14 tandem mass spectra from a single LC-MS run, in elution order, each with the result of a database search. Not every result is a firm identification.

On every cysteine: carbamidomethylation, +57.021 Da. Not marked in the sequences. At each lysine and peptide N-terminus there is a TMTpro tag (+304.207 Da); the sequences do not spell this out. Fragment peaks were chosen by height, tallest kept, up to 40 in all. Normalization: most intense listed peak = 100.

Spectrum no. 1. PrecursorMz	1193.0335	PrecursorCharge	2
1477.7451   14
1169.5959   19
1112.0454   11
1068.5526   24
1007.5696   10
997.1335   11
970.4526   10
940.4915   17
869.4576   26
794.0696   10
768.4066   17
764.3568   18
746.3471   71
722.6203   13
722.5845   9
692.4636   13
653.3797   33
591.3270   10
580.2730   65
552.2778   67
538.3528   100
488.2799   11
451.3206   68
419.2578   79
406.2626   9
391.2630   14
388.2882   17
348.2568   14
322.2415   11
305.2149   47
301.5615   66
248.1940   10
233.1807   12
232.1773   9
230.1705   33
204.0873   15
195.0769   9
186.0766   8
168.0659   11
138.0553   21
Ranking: {"N(deam)CPS(ph)PM(ox)QTGAATDDSK": "90%"}
Assigned peaks:
y2 538.35
b4-H3PO4 746.35
y1 451.32
a2 552.28
b2 580.27
cleaved tag 305.21
y3 653.38
y5 869.46
y8 1068.55
y9 1169.60
y6 940.49
y4 768.41
y12-CH4SO 1477.75

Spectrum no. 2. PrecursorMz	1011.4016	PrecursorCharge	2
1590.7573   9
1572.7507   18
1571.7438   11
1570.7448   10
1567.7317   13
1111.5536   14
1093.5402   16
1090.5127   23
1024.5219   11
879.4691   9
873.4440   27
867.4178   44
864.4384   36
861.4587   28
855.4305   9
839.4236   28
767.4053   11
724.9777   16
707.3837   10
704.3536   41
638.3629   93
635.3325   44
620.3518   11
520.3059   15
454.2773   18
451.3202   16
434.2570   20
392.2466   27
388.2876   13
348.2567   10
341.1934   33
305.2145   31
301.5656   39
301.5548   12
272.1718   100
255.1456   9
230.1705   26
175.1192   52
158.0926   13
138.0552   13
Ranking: {"SQDS(ph)YPGS(ph)PSLS(ph)PR": "75%", "SQDS(ph)Y(ph)PGSPSLS(ph)PR": "10%"}
Assigned peaks, taking the likeliest candidate:
y2 272.17
y6-H3PO4 638.36
y1 175.12
b5-H3PO4 867.42
b3 635.33
b4-H3PO4 704.35
y3-H3PO4 341.19
cleaved tag 305.21
b1 392.25
y4-H3PO4 454.28
b2 520.31
y1-NH3 158.09
y2-NH3 255.15

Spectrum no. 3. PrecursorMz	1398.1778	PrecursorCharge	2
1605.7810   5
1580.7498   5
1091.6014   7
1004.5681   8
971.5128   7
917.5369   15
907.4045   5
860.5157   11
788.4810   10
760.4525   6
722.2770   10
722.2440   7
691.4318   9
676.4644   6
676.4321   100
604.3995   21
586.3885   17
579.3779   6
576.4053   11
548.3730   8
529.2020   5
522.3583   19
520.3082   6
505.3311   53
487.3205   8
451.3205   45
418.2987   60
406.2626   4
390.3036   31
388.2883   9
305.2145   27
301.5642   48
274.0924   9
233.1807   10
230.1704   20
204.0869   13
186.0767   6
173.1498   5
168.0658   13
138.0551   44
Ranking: {"LSVSS(ph)NDTQESGNSSGPSPGAK at M+1": "50%", "LSVSSNDTQES(ph)GNSSGPSPGAK at M+1": "25%", "LSVSSNDT(ph)QESGNSSGPSPGAK at M+1": "15%"}
Assigned peaks, taking the likeliest candidate:
y4 676.43
b1 418.30
b2 505.33
y1 451.32
a1 390.30
cleaved tag 305.21
b3 604.40
y2 522.36
b3-H2O 586.39
y7 917.54
y6 860.52
a3 576.41
b4 691.43
b2-H2O 487.32
y8 1004.57
y9 1091.60
y3 579.38
b5-H3PO4 760.45
b13-H3PO4 1605.78

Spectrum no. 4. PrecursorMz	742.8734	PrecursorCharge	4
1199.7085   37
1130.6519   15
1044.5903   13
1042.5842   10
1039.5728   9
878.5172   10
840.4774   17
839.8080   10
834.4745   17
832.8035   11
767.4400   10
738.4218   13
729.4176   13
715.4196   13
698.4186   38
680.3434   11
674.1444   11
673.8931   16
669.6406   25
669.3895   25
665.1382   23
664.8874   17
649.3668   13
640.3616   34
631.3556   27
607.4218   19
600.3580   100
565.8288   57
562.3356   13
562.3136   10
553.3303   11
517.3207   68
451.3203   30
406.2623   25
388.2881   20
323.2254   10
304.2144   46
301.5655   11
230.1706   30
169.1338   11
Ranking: {"TSS(ph)KESS(ph)PVPS(ph)PTLDRK": "40%", "TS(ph)SKESS(ph)PVPS(ph)PTLDRK": "30%", "TSS(ph)KES(ph)SPVPS(ph)PTLDRK": "5%"}
Assigned peaks, taking the likeliest candidate:
y8-H3PO4 2+ 600.36
y6 2+ 517.32
y2 2+ 304.21
y10-H3PO4 2+ 698.42
y8-H3PO4 1199.71
y1 451.32
b1 406.26
y2 607.42
b5-H3PO4 2+ 562.34
b3-H3PO4 562.31

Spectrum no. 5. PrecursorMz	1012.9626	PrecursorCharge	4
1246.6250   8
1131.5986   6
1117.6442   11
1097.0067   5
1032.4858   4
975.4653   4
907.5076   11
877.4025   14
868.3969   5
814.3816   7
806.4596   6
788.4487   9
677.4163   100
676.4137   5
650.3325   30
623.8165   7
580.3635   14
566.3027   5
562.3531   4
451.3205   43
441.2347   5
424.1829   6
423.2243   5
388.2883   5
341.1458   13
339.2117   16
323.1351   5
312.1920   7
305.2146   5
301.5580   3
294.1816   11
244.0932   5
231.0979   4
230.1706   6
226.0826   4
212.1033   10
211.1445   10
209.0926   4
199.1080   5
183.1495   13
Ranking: {"TEDERITN(deam)HEDGS(ph)PVNEPNET(ph)TPLTEPEK at M+1": "25%", "TEDERIT(ph)NHEDGS(ph)PVNEPNETTPLTEPEK at M+2": "15%", "TEDERITNHEDGS(ph)PVN(deam)EPNET(ph)TPLTEPEK at M+1": "10%", "TEDERITNHEDGS(ph)PVNEPN(deam)ET(ph)TPLTEPEK at M+1": "10%"}
Assigned peaks, taking the likeliest candidate:
y3 677.42
y1 451.32
b3 650.33
y3 2+ 339.21
y2 580.36
internal-NEP 341.15
internal-PL-CO 183.15
y7 1117.64
internal-TPL-H2O 294.18
y5 907.51
internal-PN 212.10
internal-PL 211.14
y4-H2O 788.45
b8-H2O 1246.63
internal-TPL 312.19
b8-H2O 2+ 623.82
b11-H2O 2+ 814.38
b7-H2O 1131.60
y4 806.46
b7-H2O 2+ 566.30
cleaved tag 305.21
internal-PLTE 441.23
internal-NE 244.09
internal-TP 199.11
internal-NEP-H2O 323.14
y2-H2O 562.35
internal-NE-H2O 226.08
internal-TE 231.10

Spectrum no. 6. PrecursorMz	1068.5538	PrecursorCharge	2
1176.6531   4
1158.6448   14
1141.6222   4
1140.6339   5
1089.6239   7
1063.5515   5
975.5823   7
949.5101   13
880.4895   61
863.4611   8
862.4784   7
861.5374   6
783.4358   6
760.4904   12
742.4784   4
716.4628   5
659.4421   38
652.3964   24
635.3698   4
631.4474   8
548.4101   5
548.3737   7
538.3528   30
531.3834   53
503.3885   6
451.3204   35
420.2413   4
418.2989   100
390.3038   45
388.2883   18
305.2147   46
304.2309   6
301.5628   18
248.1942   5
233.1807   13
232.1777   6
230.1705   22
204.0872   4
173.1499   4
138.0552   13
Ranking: {"LLQTTNNS(ph)PMNSK": "99%"}
Assigned peaks:
b1 418.30
y5 880.49
b2 531.38
cleaved tag 305.21
a1 390.30
b3 659.44
y1 451.32
y2 538.35
y3 652.40
b8-H3PO4 1158.64
y6-H3PO4 949.51
b4 760.49
y5-NH3 863.46
a3 631.45
b7 1089.62
b6 975.58
y5-H2O 862.48
b5 861.54
a2 503.39
y4 783.44
y7-H3PO4 1063.55
b4-H2O 742.48
y3-NH3 635.37

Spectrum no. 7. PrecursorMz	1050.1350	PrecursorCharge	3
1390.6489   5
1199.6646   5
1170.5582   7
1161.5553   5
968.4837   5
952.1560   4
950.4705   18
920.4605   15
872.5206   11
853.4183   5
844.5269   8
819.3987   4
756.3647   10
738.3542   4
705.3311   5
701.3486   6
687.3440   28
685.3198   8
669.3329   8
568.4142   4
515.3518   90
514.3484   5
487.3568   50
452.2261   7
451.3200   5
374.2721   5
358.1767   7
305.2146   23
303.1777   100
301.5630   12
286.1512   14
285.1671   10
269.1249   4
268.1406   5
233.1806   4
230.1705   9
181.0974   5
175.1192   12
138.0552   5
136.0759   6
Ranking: {"FSDTST(ph)PQNTGYLCEASTLSPSDQR at M+2": "10%", "FSDTSTPQNTGYLCEASTLS(ph)PSDQR at M+2": "10%", "FS(ph)DTSTPQN(deam)TGYLCEASTLSPSDQR at M+1": "10%", "FSDTSTPQNTGY(ph)LCEASTLSPSDQR at M+2": "5%"}
Assigned peaks, taking the likeliest candidate:
y2 303.18
cleaved tag 305.21
y2-NH3 286.15
y1 175.12
y2-H2O 285.17
y8 2+ 452.23
immonium Y 136.08

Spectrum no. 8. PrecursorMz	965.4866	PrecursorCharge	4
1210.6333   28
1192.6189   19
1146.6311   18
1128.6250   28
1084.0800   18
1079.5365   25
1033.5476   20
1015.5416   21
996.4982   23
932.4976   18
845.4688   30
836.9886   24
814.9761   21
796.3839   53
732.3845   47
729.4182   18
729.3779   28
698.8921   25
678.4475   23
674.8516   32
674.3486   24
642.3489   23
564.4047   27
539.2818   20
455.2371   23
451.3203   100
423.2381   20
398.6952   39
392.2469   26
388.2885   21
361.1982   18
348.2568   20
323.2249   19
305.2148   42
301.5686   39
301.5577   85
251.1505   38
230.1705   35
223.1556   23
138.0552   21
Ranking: no confident match

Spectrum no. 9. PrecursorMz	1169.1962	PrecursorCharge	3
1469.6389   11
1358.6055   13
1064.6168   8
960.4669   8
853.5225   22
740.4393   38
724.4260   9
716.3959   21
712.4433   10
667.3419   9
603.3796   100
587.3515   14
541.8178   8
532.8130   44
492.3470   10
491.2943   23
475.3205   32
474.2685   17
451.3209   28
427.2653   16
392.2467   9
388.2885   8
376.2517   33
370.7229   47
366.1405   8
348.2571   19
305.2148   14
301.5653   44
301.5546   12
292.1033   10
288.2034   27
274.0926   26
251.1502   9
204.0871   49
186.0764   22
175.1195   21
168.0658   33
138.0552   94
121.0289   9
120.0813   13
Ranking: {"AVQHLQTIS(ph)N(deam)LSENQAS(ph)EEEDELGELR at M+1": "30%", "AVQHLQTIS(ph)NLSEN(deam)QAS(ph)EEEDELGELR at M+1": "30%", "AVQHLQTIS(ph)NLSENQ(deam)AS(ph)EEEDELGELR at M+1": "10%", "AVQHLQT(ph)ISNLSENQAS(ph)EEEDELGELR at M+2": "5%"}
Assigned peaks, taking the likeliest candidate:
b3 603.38
b4 2+ 370.72
b7-H2O 2+ 532.81
b4 740.44
b1 376.25
b2 475.32
y2 288.20
b6 2+ 491.29
b5 853.52
y1 175.12
y6 716.40
a1 348.26
y4 474.27
b5 2+ 427.27
y5 587.35
cleaved tag 305.21
y12-H3PO4 1358.61
a4 712.44
internal-HL 251.15
b7 2+ 541.82
b7-H2O 1064.62
y8 960.47

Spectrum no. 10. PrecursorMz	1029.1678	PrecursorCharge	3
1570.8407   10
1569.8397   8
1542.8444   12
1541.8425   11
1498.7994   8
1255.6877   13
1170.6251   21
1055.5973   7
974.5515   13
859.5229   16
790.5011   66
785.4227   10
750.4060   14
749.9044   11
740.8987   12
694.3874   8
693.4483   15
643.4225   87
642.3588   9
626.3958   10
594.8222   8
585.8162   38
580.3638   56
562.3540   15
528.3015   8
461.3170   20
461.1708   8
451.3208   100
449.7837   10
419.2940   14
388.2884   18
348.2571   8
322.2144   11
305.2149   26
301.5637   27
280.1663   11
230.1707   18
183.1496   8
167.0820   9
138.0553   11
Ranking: {"RLS(ph)PWEDLSQAPTM(ox)DS(ph)PLEK at M+1": "99%"}
Assigned peaks:
y1 451.32
b3-H3PO4 643.42
y4 790.50
y2 580.36
b7-H3PO4 2+ 585.82
cleaved tag 305.21
b7-H3PO4 1170.63
b1 461.32
y5-H3PO4 859.52
y2-H2O 562.35
y3 693.45
b10-H3PO4 2+ 13C 750.41
y6-H3PO4 974.55
b10-H3PO4 2+ 749.90
b3-H3PO4 2+ 322.21
b11-H3PO4 13C 1570.84
b11-H3PO4 2+ 785.42
b8-H3PO4 2+ 642.36
b11-H3PO4 1569.84
b10-H3PO4 1498.80
internal-PTM(ox)D 461.17
b6-H3PO4 2+ 528.30
b6-H3PO4 1055.60

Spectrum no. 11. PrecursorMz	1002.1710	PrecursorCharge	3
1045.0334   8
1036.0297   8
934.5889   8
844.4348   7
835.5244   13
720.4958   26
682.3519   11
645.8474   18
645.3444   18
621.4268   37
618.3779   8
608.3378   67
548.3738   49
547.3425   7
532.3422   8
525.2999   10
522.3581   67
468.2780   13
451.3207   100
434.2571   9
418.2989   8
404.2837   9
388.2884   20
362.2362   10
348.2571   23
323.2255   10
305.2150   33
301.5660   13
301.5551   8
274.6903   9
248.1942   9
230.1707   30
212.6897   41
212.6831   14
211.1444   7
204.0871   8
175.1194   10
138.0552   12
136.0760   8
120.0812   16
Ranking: {"GYT(ph)PLREADTSVES(ph)VVDVVAK at M+1": "50%", "GYT(ph)PLREADTS(ph)VESVVDVVAK at M+1": "30%", "GYT(ph)PLREADT(ph)SVESVVDVVAK at M+1": "20%"}
Assigned peaks, taking the likeliest candidate:
y1 451.32
y2 522.36
b3-H3PO4 608.34
y3 621.43
cleaved tag 305.22
y4 720.50
b9-H3PO4 2+ 13C 645.85
b9-H3PO4 2+ 645.34
y5 835.52
internal-PLREAD 682.35
b1 362.24
b2 525.30
y6 934.59
immonium Y 136.08
internal-PL 211.14

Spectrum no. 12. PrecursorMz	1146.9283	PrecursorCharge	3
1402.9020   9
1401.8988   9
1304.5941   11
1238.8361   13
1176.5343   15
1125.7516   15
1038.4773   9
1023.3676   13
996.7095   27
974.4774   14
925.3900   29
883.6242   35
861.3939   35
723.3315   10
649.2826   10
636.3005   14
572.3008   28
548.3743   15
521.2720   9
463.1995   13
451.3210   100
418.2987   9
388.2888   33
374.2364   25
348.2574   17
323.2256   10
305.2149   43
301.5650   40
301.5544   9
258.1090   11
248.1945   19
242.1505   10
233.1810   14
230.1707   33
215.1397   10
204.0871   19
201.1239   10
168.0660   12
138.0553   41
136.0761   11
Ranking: {"S(ph)M(ox)DSSDLSDGAVTLQEYLELKK at M+1": "98%"}
Assigned peaks:
y1 451.32
cleaved tag 305.21
y2 883.62
b6-H3PO4 925.39
y3 996.71
y4 1125.75
b3-H3PO4 636.30
b6 1023.37
y5 1238.84
immonium Y 136.08
b4-H3PO4 723.33
y6 13C 1402.90
y6 1401.90
b2-H3PO4 521.27
b7-H3PO4 1038.48

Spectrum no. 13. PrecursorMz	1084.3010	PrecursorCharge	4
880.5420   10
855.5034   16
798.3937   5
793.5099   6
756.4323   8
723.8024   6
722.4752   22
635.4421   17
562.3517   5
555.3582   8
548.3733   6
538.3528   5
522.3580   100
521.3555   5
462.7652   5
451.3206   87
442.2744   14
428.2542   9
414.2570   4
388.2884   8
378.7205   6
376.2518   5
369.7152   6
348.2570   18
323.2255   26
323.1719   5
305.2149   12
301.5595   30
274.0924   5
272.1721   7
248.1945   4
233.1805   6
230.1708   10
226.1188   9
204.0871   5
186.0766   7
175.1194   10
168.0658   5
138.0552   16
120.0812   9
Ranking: {"HLSNDQRTSTYDNVPTSPQSQGNPAGALSPPASDSK at M+1": "55%"}
Assigned peaks:
y1 451.32
b1 442.27
cleaved tag 305.21
internal-PAG 226.12
b4 756.43
b2 555.36
b4-H2O 2+ 369.72
b4 2+ 378.72
y2 538.35

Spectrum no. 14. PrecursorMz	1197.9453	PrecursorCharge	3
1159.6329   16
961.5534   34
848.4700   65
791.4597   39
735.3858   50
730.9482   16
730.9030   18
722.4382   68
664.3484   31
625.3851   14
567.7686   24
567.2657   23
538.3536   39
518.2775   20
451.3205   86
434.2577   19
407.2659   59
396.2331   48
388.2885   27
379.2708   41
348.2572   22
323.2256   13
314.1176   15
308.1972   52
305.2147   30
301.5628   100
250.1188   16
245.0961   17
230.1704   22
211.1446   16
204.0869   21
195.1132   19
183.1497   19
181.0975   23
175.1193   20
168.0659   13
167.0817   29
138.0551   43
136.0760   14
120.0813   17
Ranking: {"ETEALLQS(ph)IGISPEPPLVPTPM(ox)S(ph)PSSK at M+2": "40%", "ETEALLQSIGISPEPPLVPT(ph)PM(ox)S(ph)PSSK at M+2": "25%", "ETEALLQSIGIS(ph)PEPPLVPTPM(ox)S(ph)PSSK at M+2": "25%"}
Assigned peaks, taking the likeliest candidate:
y1 451.32
y4 722.44
b5 848.47
internal-PPLV 407.27
internal-PPL 308.20
b4 735.39
y5-H3PO4 2+ 396.23
y5-H3PO4 791.46
y2 538.35
b6 961.55
b3 664.35
cleaved tag 305.21
y7 2+ 13C 567.77
y7 2+ 567.27
y7-H3PO4 2+ 518.28
internal-PL-CO 183.15
b1 434.26
internal-PP 195.11
internal-PM(ox) 245.10
internal-PL 211.14
y3 625.39

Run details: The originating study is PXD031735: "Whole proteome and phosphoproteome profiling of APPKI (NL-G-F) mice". In terms of species, the sample is from Mus musculus. The sample: material: brain. The sample was digested using trypsin. Mass spectrometer Q Exactive HF, fragmentation HCD.